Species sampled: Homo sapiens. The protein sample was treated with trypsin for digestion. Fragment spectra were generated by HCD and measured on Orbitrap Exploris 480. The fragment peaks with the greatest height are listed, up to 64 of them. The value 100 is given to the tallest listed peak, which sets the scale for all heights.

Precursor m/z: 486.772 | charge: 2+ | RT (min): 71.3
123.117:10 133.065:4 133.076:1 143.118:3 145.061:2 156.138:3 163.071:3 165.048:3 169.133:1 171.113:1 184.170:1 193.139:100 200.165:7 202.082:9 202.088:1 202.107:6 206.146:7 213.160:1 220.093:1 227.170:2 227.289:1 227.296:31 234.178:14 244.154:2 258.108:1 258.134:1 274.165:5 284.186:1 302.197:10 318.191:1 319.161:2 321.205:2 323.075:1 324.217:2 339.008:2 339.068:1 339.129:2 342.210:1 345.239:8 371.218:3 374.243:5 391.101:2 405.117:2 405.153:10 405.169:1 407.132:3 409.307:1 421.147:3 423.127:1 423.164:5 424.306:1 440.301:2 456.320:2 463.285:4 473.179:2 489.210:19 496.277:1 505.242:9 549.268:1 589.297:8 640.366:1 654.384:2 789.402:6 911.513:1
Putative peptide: GLEQLLVGGS, 0.65 or none of these, 0.35
Precursor neutral mass: 971.529 Da
Peak annotations: 143.118 -> a2 | 145.061 -> y2-H2O | 163.071 -> y2 | 171.113 -> b2 | 202.082 -> y3-H2O | 220.093 -> y3 | 319.161 -> y4 | 654.384 -> b6